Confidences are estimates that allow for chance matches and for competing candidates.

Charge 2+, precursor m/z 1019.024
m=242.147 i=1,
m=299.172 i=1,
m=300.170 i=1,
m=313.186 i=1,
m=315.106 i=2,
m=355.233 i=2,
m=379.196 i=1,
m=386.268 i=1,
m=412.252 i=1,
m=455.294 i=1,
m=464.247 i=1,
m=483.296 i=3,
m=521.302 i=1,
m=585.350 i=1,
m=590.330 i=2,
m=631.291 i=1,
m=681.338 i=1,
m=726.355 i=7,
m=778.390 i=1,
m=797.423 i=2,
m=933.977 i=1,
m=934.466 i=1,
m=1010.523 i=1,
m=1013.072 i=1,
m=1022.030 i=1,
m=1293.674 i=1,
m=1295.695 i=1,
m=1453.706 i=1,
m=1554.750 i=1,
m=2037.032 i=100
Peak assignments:
- b3, 299.172
- b4, 412.252
- b5, 483.296
- b7-H2O, 726.355
- y16++, 933.977
- prec-NH3++, 1010.523
- y11, 1293.674
- y12, 1453.706
- y13, 1554.750
- prec, 2037.032
Peptide call: VAQIATC[Carbamidomethyl]PITGEAHLYHR 90%
Elemental formula: C89H141N27O26S
Monoisotopic mass: 2036.0262 Da
Intensity explained: 83%
Bond coverage: 6 of 17
From protein: Large ribosomal subunit protein bL32 (rpmF, A5FM90)
Protein's organism: Flavobacterium johnsoniae
Precursor neutral mass: 2036.033 Da
Order taken from the database: V1-A2, P8-R18

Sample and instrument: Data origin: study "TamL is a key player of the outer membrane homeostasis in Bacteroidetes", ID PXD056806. The sample originates from Flavobacterium johnsoniae. Recorded for this sample: medium: CYE medium. The protease here was trypsin. Instrument of acquisition: timsTOF Pro.